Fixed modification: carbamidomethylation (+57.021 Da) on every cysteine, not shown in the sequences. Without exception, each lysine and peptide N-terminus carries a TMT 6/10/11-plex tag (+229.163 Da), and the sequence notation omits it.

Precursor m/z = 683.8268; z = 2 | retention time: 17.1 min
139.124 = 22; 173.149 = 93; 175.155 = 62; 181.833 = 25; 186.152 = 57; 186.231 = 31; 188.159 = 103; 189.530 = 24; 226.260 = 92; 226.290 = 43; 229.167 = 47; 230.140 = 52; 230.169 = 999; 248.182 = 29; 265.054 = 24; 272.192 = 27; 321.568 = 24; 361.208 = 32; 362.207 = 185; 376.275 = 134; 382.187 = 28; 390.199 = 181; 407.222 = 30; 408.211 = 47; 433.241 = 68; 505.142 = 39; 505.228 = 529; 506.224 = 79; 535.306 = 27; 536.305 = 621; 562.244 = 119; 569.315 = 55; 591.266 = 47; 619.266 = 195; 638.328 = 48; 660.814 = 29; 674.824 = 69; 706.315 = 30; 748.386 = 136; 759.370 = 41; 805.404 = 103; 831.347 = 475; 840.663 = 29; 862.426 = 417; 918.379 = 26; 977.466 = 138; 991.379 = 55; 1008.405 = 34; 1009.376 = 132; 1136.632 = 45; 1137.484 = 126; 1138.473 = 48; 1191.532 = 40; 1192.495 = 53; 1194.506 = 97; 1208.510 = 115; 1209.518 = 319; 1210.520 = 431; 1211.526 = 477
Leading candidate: CDGGPDCK
Probability: 99%
Modified residues: only the fixed ones | Monoisotopic mass: 1365.6423 Da | Matched intensity: 55% | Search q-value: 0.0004 | Taxon: Homo sapiens | Stretches of unproven order: P5-D6
Fragment matches: tag ion at 230.169; a1 at 362.207; y1 at 376.275; b1 at 390.199; b2 at 505.228; y2 at 536.305; b3 at 562.244; b4 at 619.266; prec-H2O++ at 674.824; y4 at 748.386; y5 at 805.404; b6 at 831.347; y6 at 862.426; b7 at 991.379

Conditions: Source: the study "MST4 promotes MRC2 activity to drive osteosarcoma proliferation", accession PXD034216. This sample is of Homo sapiens origin. Sample details: strain: SaOS-2; material: osteosarcoma cells; tmt mix: MST4 overexpression and empty vector control, three replicates each. Cleavage enzyme: trypsin. Instrument used: Orbitrap Fusion. Fragmentation used: HCD.